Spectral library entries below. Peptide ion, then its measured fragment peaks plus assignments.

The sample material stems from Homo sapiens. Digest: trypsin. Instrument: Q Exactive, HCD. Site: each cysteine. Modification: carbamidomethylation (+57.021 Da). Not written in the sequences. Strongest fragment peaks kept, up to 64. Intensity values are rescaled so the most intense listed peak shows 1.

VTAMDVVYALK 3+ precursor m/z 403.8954
[84.082, 0.191][Imm-K-NH3] [86.097, 0.404][Imm-L/I] [104.055, 0.180][Imm-M] [120.082, 0.672] [127.088, 0.105] [129.019, 0.106]
[129.104, 0.416][y1-H2O] [130.088, 0.219][y1-NH3] [131.072, 0.137] [136.077, 0.515][Imm-Y] [138.098, 0.095] [140.146, 0.056]
[145.099, 0.100] [147.116, 0.584][y1] [149.083, 0.132] [157.016, 0.162] [157.137, 0.051] [171.150, 0.060]
[173.097, 0.099] [173.131, 0.131][a2] [175.090, 0.363][int(AM-CO)] [175.120, 0.068] [183.116, 0.137][b2-H2O] [185.082, 0.275]
[201.125, 0.249][b2] [203.089, 0.063][int(AM)] [207.116, 0.133] [217.036, 0.070] [235.107, 0.336] [242.190, 0.074][y2-H2O]
[247.076, 0.068][int(MD)] [247.657, 0.070][y4^2+] [254.153, 0.274][b3-H2O] [255.168, 0.055] [259.159, 0.106] [260.201, 0.658][y2]
[263.142, 0.107][int(VY)] [272.165, 0.112][b3] [300.182, 0.061] [300.941, 0.096] [306.163, 0.147] [318.112, 0.215]
[331.238, 0.415][y3] [334.174, 0.215] [359.273, 0.073] [369.185, 0.071] [401.152, 0.056] [417.192, 0.068]
[419.168, 0.155] [447.248, 0.057] [468.249, 0.113] [472.363, 0.209] [473.359, 0.064] [490.237, 0.083][a5]
[494.303, 1.000][y4] [495.315, 0.240] [500.227, 0.167][b5-H2O] [518.234, 0.434][b5] [593.369, 0.314][y5] [599.292, 0.086][b6-H2O]
[617.297, 0.097][b6] [658.433, 0.145] [807.459, 0.082][y7] [938.496, 0.052][y8]
Posterior probability: 99%

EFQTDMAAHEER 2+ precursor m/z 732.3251
[101.072, 0.414][Imm-Q] [102.056, 0.218][a1] [110.073, 0.222][Imm-H] [120.082, 0.233][Imm-F] [129.104, 0.543] [130.088, 0.113]
[136.078, 0.137] [147.115, 0.259] [175.121, 0.507][y1] [212.104, 0.161] [215.142, 0.869] [231.114, 0.264]
[243.138, 1.000] [249.126, 0.350][a2] [258.150, 0.120] [259.107, 0.244][b2-H2O] [276.152, 0.217] [304.166, 0.203][y2]
[357.185, 0.138] [362.213, 0.124] [372.180, 0.253] [387.174, 0.232][b3-H2O] [433.213, 0.144][y3] [506.265, 0.175]
[553.258, 0.130] [553.755, 0.167] [554.275, 0.118] [570.269, 0.282][y4] [575.275, 0.313] [583.812, 0.114]
[584.313, 0.119] [585.253, 0.268][y10-H2O^2+] [585.755, 0.298][y10-NH3^2+] [594.273, 0.120][y10^2+] [603.257, 0.123] [604.306, 0.136]
[634.319, 0.114] [641.306, 0.328][y5] [667.809, 0.127][y11^2+] [674.369, 0.453] [711.375, 0.137] [712.345, 0.413][y6]
[714.351, 0.226] [715.334, 0.186] [722.882, 0.186] [723.340, 0.443] [843.383, 0.387][y7] [844.402, 0.149]
[849.422, 0.117] [906.441, 0.269] [907.456, 0.135] [909.491, 0.127] [958.417, 0.429][y8] [960.469, 0.137]
[1021.471, 0.507] [1059.467, 0.692][y9] [1060.453, 0.225] [1063.516, 0.115] [1092.501, 0.312] [1105.536, 0.148]
[1106.516, 0.286] [1187.513, 0.230][y10] [1204.547, 0.112] [1221.557, 0.310]
Posterior probability: 99%

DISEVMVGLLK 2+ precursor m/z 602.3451
[84.046, 0.064][Imm-E-H2O] [84.082, 0.059][Imm-K-NH3] [86.097, 0.508][Imm-L/I] [88.041, 0.035][a1] [100.471, 0.041] [101.072, 0.029]
[102.056, 0.078][Imm-E] [102.869, 0.027] [104.054, 0.201][Imm-M] [110.073, 0.054] [120.082, 0.111] [129.104, 0.062][y1-H2O]
[130.088, 0.032][y1-NH3] [136.078, 0.093] [147.114, 0.091][y1] [148.086, 0.028] [175.121, 0.067] [183.115, 0.051]
[183.151, 0.034] [197.131, 0.049] [199.182, 0.073] [200.142, 0.033] [201.082, 0.036] [201.089, 0.018]
[201.126, 1.000][a2] [215.141, 0.061] [217.084, 0.095][int(SE)] [229.121, 0.321][b2] [260.203, 0.049][y2] [300.936, 0.046]
[316.156, 0.062][b3] [360.155, 0.033] [414.234, 0.029] [427.179, 0.040][b4-H2O] [430.315, 0.062] [459.273, 0.085]
[529.380, 0.038][y5] [572.356, 0.100] [585.286, 0.045] [637.334, 0.052] [658.409, 0.033] [660.416, 0.130][y6]
[758.430, 0.082] [759.479, 0.152][y7] [845.474, 0.254] [846.467, 0.087] [888.528, 0.077][y8] [975.558, 0.283][y9]
[976.531, 0.198] [977.514, 0.040] [1098.237, 0.038]
Posterior probability: 99%